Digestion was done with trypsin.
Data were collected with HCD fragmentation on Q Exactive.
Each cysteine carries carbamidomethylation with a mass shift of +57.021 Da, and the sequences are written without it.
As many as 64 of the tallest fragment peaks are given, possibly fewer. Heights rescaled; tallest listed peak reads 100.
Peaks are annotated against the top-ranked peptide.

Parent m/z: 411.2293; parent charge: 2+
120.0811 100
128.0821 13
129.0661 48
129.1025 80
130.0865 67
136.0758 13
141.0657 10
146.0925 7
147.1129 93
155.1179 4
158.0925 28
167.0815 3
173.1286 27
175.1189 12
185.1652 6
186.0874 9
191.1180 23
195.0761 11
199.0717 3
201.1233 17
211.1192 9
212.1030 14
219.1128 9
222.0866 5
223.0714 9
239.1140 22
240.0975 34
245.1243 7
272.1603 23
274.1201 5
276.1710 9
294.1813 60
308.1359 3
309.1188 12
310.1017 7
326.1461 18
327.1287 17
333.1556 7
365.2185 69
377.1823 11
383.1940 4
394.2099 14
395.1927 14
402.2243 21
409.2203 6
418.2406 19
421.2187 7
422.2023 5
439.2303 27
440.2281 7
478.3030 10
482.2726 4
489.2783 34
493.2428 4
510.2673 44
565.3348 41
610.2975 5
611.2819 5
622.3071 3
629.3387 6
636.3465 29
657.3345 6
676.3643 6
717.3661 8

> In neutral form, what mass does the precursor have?
First m/z − 1.00728, then × 2: 820.444 Da.

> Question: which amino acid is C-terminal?
Lysine (K).

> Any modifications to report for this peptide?
Modifications to report: none.

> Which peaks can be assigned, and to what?
imm(F) 120.0811
y1 147.1129
y1-H2O 129.1025
y3 365.2185
y1-NH3 130.0865
y2 294.1813
b5-H2O 510.2673
y5 565.3348
b2-NH3 240.0975
b4-H2O 439.2303
internal-SI-CO 173.1286
internal-AF-CO 191.1180
internal-SIA 272.1603
b2-H2O 239.1140
p-H2O²⁺ 402.2243
b3-H2O 326.1461
b3-NH3 327.1287
internal-SI 201.1233
y4 478.3030
y2-H2O 276.1710
internal-AF 219.1128
y6-NH3 676.3643
b6-H2O 657.3345

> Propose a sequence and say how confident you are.
QQSIAFK
Confidence: 99%

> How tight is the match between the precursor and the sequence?
Referenced to the computed m/z of 411.2294, the error is -0.3 ppm.